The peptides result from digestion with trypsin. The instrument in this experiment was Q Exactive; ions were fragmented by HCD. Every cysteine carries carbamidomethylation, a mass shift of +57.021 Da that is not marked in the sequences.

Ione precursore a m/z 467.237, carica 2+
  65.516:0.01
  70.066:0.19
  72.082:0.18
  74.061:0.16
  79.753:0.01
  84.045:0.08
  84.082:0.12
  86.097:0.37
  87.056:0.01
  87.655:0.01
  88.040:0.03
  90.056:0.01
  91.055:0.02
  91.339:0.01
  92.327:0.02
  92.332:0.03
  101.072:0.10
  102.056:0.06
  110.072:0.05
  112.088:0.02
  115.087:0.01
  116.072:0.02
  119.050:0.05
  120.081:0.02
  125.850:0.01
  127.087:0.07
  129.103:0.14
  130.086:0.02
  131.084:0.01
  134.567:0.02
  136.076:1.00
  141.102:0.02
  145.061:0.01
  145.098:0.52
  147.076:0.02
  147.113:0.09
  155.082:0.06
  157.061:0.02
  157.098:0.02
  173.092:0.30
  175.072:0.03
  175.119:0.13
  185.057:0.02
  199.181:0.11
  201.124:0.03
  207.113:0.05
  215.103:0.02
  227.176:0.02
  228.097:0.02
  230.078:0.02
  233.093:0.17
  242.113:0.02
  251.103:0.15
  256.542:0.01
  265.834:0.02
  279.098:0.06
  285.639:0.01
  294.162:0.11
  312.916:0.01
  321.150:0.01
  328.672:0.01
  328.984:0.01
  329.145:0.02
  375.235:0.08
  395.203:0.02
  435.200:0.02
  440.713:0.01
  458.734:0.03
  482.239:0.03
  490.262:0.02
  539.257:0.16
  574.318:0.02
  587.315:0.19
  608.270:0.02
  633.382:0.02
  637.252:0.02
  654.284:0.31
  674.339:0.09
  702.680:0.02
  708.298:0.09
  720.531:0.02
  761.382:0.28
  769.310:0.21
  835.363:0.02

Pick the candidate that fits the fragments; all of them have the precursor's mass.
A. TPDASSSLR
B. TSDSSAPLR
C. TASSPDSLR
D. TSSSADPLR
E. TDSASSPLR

The answer is C, TASSPDSLR. Counting the matched b and y ions gives 2 for A, 1 for B, 7 for C, 1 for D and 1 for E.

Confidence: almost certain, 99%
Fragment ions: 70.07: imm. P; 74.06: a1; 86.10: imm. L/I; 88.04: imm. D; 112.09: imm. R-NH3; 145.10: a2; 155.08: b2-H2O; 173.09: b2; 175.12: y1; 242.11: b3-H2O; 294.16: y5++; 328.67: y6-H2O++; 329.15: b4-H2O; 375.24: y3; 490.26: y4; 587.32: y5; 761.38: y7